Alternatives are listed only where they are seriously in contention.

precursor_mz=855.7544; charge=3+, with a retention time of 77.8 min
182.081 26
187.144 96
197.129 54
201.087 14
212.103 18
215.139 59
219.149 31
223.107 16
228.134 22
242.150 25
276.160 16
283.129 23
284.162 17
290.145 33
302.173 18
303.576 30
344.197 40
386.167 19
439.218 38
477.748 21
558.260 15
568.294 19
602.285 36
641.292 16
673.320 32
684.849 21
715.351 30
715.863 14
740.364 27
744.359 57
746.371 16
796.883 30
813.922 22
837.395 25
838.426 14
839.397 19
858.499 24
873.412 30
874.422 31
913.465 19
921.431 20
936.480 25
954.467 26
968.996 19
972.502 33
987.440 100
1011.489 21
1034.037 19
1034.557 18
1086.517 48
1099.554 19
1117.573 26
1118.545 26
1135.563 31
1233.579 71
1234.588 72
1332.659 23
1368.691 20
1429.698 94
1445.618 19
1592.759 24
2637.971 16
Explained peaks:
- y2+, 276.160
- y3+, 439.218
- y4+, 602.285
- y5+, 673.320
- y6+, 744.359
- y7+, 873.412
- y8+, 987.440
- y9+, 1086.517
- y10+, 1233.579
- y11+, 1332.659
- y12+, 1429.698
- y12++, 715.351
- y13+, 1592.759
- y13++, 796.883
- b2+, 215.139
- b3+, 302.173
- b10+, 972.502
- b11+, 1135.563
- b2-H2O+, 197.129
- b3-H2O+, 284.162
- b11-H2O+, 1117.573
- b11-NH3+, 1118.545
- a2+, 187.144
- int EA, 201.087
- int LGG, 228.134
- int PVF, 344.197
- int NEAA, 386.167
- y7+ isotope, 874.422
- y10+ isotope, 1234.588
Interpretation: TISLGGDQTVYPVFVNEAAYYEK via the M+1 peak
Conf.: 0.90
Molecular formula: C118H174N26O38 | Calculated mass: 2563.2482 Da | Matched intensity: 63% | Cleavages seen: 14 of 22 | Protein: Aspartoacylase (ASPA, F1MUZ8) | Protein positions: 269-291 | Order not fixed by the main ion series: T1-I2, L4-V10, E22-K23

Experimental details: The sample was sourced from Bos taurus. Sample details: strain: German Holstein; material: kidney cortex and medulla; medium: total mixed ration, 15% crude protein. The digest was prepared with trypsin. These spectra were measured on Q Exactive HF.